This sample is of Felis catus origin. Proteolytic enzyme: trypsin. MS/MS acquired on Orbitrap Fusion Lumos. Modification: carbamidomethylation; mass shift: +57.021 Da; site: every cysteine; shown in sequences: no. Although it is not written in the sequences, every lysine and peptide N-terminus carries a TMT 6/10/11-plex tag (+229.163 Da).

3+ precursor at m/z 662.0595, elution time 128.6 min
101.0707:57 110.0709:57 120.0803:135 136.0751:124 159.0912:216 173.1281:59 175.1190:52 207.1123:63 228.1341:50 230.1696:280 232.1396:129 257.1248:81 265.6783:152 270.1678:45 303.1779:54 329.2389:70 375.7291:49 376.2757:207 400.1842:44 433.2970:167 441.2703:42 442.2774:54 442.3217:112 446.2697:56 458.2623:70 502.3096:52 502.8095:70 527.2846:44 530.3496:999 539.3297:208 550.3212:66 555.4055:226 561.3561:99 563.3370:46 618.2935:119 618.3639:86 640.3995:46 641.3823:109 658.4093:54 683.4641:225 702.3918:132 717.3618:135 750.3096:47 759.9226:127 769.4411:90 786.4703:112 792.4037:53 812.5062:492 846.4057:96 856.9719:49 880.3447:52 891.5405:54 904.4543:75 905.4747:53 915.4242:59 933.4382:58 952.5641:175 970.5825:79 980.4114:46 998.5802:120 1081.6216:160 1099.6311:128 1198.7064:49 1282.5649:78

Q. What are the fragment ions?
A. 376.2757 y1, 433.2970 y2, 530.3496 y3, 265.6783 y3++, 658.4093 y4, 786.4703 y5, 329.2389 b1, 442.3217 b2, 555.4055 b3, 683.4641 b4, 812.5062 b5, 998.5802 b6, 1099.6311 b7, 1198.7064 b8, 640.3995 y4-H2O, 641.3823 y4-NH3, 769.4411 y5-NH3, 1081.6216 b7-H2O, 228.1341 int VQ, 257.1248 int QQ, 101.0707 imm. Q, 159.0912 imm. W, 230.1696 cleaved tag

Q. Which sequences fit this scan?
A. VLIQEWTVQQPGK
ID confidence: almost certain
Other contenders: none

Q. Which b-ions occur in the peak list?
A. b1, b2, b3, b4, b5, b6, b7 and b8.

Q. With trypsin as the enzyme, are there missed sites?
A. Count: 0.

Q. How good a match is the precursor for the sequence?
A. The error is +0.4 ppm relative to the theoretical m/z of 662.0592.

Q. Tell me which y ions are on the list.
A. y1, y2, y3, y4 and y5.